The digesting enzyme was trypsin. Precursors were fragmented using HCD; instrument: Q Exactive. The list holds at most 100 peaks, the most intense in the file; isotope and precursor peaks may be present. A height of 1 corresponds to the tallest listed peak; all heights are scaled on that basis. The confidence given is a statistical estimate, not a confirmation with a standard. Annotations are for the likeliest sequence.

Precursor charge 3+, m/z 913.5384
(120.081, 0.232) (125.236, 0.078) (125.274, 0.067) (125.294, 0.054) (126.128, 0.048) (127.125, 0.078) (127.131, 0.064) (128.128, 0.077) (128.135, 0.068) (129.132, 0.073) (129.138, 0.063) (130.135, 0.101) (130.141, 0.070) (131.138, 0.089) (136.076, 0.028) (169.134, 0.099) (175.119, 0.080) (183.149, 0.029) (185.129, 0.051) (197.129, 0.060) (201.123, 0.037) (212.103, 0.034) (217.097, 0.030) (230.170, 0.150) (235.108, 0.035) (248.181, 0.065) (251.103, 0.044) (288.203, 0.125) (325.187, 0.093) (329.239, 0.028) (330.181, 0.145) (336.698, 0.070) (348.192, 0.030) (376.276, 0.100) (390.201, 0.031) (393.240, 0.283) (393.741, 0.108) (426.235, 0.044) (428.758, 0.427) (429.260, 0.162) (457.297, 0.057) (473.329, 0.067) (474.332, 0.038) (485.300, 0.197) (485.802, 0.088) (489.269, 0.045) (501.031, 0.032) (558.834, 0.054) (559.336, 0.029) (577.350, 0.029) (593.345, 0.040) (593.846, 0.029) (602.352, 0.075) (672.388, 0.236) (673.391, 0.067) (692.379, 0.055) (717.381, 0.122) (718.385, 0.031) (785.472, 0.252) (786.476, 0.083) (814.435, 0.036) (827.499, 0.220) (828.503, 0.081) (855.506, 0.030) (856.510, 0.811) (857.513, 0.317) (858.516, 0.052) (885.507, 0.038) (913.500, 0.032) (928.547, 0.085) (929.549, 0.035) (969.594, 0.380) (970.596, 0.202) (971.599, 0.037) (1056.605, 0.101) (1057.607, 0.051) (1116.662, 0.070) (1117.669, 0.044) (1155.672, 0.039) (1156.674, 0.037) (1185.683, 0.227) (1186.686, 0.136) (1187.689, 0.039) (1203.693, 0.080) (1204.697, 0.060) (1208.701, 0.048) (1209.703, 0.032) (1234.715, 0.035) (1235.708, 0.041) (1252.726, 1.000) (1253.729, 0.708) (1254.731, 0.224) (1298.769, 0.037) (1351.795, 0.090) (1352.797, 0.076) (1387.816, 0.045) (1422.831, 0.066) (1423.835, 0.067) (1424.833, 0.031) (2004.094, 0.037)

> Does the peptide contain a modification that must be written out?
Yes. Modification(s): a TMT 6/10/11-plex tag on the N-terminus.

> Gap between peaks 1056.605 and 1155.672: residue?
A gap of 99.067 fits valine (V), residue mass 99.068.

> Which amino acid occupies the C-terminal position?
The residue is arginine (R).

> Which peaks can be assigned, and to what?
  120.081 immonium F
  126.128 reporter ion
  127.125 reporter ion
  127.131 reporter ion
  128.128 reporter ion
  128.135 reporter ion
  129.132 reporter ion
  129.138 reporter ion
  130.135 reporter ion
  130.141 reporter ion
  131.138 reporter ion
  169.134 internal VP-CO
  175.119 y1
  185.129 internal LA
  197.129 internal VP
  201.123 internal SI
  217.097 internal FS-H2O
  230.170 intact tag
  235.108 internal FS
  288.203 y2
  325.187 internal PVQ
  329.239 b1
  330.181 internal LFS-H2O
  348.192 internal LFS
  426.235 internal PVQT
  457.297 b2
  672.388 b4
  673.391 b4 13C
  785.472 b5
  786.476 b5 13C
  827.499 y7
  828.503 y7 13C
  856.510 b6
  857.513 b6 13C
  858.516 b6 13C2
  885.507 y16++
  928.547 y8
  929.549 y8 13C
  969.594 b7
  970.596 b7 13C
  971.599 b7 13C2
  1056.605 y9
  1057.607 y9 13C
  1116.662 b8
  1117.669 b8 13C
  1155.672 y10
  1156.674 y10 13C
  1185.683 b9-H2O
  1186.686 b9-H2O 13C
  1187.689 b9-H2O 13C2
  1203.693 b9
  1204.697 b9 13C
  1234.715 y11-H2O
  1235.708 y11-NH3
  1252.726 y11
  1253.729 y11 13C
  1254.731 y11 13C2
  1298.769 b10-H2O
  1351.795 y12
  1352.797 y12 13C
  1387.816 b11
  1422.831 y13
  1423.835 y13 13C
  1424.833 y13 13C2

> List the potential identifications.
(tmt)-VQSQLALFSIAVPVQTPSILEIR 0.99

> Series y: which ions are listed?
y1, y2, y7, y8, y9, y10, y11, y12, y13 and y16.